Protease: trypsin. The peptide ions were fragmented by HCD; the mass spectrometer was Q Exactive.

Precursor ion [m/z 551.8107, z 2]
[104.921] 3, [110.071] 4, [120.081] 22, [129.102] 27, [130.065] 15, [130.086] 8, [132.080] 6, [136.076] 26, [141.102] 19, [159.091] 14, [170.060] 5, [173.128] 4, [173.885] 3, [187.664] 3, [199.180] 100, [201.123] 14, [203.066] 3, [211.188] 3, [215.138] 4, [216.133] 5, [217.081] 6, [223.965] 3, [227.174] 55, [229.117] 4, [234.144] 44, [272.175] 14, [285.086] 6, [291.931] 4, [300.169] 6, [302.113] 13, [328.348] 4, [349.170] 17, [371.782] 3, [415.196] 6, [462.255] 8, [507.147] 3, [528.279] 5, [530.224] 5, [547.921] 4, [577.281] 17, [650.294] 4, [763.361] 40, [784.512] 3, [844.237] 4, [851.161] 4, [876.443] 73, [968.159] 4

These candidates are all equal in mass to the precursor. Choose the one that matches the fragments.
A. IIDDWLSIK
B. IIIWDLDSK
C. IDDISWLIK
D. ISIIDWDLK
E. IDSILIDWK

IIIWDLDSK, choice B. The b and y ions that match come to 2 for A, 7 for B, 1 for C, 1 for D and 1 for E.

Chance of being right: 99%
Fragment annotation:
199.180 → a2
876.443 → y7
227.174 → b2
234.144 → y2
763.361 → y6
129.102 → y1-H2O
577.281 → y5
349.170 → y3
159.091 → imm(W)
201.123 → internal DL-CO
272.175 → internal IW-CO
302.113 → internal WD
462.255 → y4
130.086 → y1-NH3
300.169 → internal IW
415.196 → internal IWD
528.279 → internal IIWD
530.224 → internal WDLD
216.133 → y2-H2O
229.117 → internal DL
203.066 → internal DS